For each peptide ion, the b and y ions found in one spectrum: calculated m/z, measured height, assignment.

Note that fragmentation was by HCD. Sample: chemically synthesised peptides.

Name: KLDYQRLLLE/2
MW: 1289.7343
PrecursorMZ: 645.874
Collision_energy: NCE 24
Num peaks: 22
148.060 8 y1
242.186 13 b2
261.145 19 y2
357.213 19 b3
374.229 3 y3
402.722 1 b6^2
459.264 3 b7^2
487.313 1 y4
515.806 53 b8^2
520.277 3 b4
572.348 100 b9^2
581.827 3 y9^2
643.414 5 y5
648.335 1 b5
771.472 4 y6
804.436 2 b6
917.520 3 b7
934.536 14 y7
1030.604 6 b8
1049.563 26 y8
1143.688 1 b9
1162.647 18 y9

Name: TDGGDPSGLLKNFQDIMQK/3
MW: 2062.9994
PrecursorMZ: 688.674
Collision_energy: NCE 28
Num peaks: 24
147.113 9 y1
217.082 40 b2
274.103 5 b3
275.171 3 y2
331.125 2 b4
406.212 7 y3
446.152 14 b5
519.296 6 y4
576.298 3 y9^2
632.840 4 y10^2
634.323 4 y5
717.892 6 y12^2
761.408 7 y13^2
762.381 5 y6
809.935 100 y14^2
867.448 10 y15^2
895.425 1 b17^2
895.959 11 y16^2
909.450 4 y7
924.470 82 y17^2
981.983 20 y18^2
1023.493 7 y8
1151.588 3 y9
1264.672 1 y10

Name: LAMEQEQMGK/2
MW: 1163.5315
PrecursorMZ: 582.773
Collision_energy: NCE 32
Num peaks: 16
147.113 11 y1
185.128 67 b2
204.134 35 y2
316.169 6 b3
335.175 31 y3
425.192 1 y7^2
445.212 11 b4
463.233 22 y4
490.712 12 y8^2
573.270 2 b5
592.276 31 y5
702.313 13 b6
720.334 57 y6
849.377 82 y7
980.418 100 y8
1051.455 53 y9

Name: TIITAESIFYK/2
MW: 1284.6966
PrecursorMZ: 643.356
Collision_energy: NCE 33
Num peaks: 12
147.113 21 y1
215.139 100 b2
310.176 27 y2
328.223 5 b3
429.271 4 b4
457.245 42 y3
570.329 10 y4
657.361 18 y5
786.403 18 y6
857.440 41 y7
958.488 73 y8
1071.572 77 y9

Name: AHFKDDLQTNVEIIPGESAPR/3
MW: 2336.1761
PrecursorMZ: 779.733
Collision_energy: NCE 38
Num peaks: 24
175.119 12 y1
209.103 42 b2
272.172 12 y2
343.209 4 y3
356.172 18 b3
357.182 12 y7^2
414.206 5 b7^2
430.241 21 y4
478.235 2 b8^2
528.759 3 b9^2
559.283 6 y5
585.781 5 b10^2
599.294 2 b5
616.305 16 y6
635.315 4 b11^2
713.358 100 y7
826.442 20 y8
827.405 12 b7
927.466 2 y17^2
939.526 20 y9
955.463 9 b8
1056.511 3 b9
1068.568 19 y10
1167.637 4 y11

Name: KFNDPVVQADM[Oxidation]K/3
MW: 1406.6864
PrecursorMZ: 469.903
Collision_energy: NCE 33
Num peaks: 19
147.113 9 y1
240.610 1 y4^2
253.124 1 b4^2
276.171 2 b2
294.148 52 y2
301.650 8 b5^2
304.639 2 y5^2
351.184 1 b6^2
354.173 5 y6^2
390.214 16 b3
409.175 17 y3
480.212 43 y4
505.241 100 b4
602.293 34 b5
608.271 34 y5
701.362 84 b6
707.339 39 y6
800.430 10 b7
806.408 1 y7

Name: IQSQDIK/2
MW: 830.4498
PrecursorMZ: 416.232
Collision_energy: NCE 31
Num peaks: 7
147.113 48 y1
242.150 28 b2
260.197 79 y2
375.224 14 y3
503.282 6 y4
590.314 100 y5
718.373 38 y6

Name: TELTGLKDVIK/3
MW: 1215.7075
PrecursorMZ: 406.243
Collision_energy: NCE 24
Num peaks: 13
147.113 22 y1
231.098 23 b2
260.197 7 y2
359.265 5 y3
386.750 12 y7^2
437.274 27 y8^2
474.292 4 y4
493.816 100 y9^2
558.337 48 y10^2
602.387 7 y5
772.493 12 y7
873.540 9 y8
957.525 3 b9

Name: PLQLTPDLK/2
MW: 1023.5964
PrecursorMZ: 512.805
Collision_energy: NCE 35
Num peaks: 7
147.113 41 y1
211.144 33 b2
260.197 49 y2
339.203 100 b3
452.287 52 b4
553.334 55 b5
765.414 12 b7

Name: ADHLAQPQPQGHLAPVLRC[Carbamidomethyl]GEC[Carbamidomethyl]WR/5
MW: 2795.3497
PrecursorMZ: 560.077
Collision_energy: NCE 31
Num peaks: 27
175.119 5 y1
318.659 3 b6^2
324.130 16 b3
367.185 8 b7^2
431.214 3 b8^2
437.214 18 b4
444.882 3 y10^3
508.251 30 b5
551.942 8 y13^3
568.758 2 y8^2
570.949 3 y14^3
613.635 6 y15^3
618.292 5 y9^2
636.310 54 b6
645.986 100 y16^3
666.819 35 y10^2
702.337 27 y11^2
716.369 2 b20^3
721.023 5 y18^3
733.363 6 b7
758.879 25 y12^2
759.383 20 b21^3
827.409 11 y13^2
855.919 33 y14^2
861.421 2 b8
919.949 7 y15^2
968.475 17 y16^2

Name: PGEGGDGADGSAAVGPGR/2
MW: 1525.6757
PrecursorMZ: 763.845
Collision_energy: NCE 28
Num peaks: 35
155.081 19 b2
175.119 6 y1
284.124 41 b3
329.193 19 y3
341.146 16 b4
386.209 100 y9^2
386.215 100 y4
485.283 24 y5
513.194 86 b6
556.320 21 y6
565.265 1 y13^2
570.215 4 b7
593.776 1 y14^2
622.287 4 y15^2
627.357 15 y7
641.253 17 b8
686.808 8 y16^2
714.389 9 y8
715.319 15 y17^2
756.279 58 b9
771.411 99 y9
813.301 2 b10
886.438 47 y10
900.333 4 b11
957.475 13 y11
971.370 5 b12
1014.496 75 y12
1042.407 12 b13
1129.523 13 y13
1141.476 22 b14
1186.545 13 y14
1198.497 5 b15
1243.566 31 y15
1372.609 7 y16
1429.630 11 y17

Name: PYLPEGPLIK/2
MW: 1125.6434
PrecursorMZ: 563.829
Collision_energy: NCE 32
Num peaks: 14
147.113 4 y1
260.197 4 y2
261.123 100 b2
374.207 16 b3
377.229 12 y7^2
433.771 3 y8^2
470.334 5 y4
471.260 1 b4
527.355 22 y5
656.398 6 y6
657.324 3 b6
753.451 100 y7
866.535 35 y8
1029.598 14 y9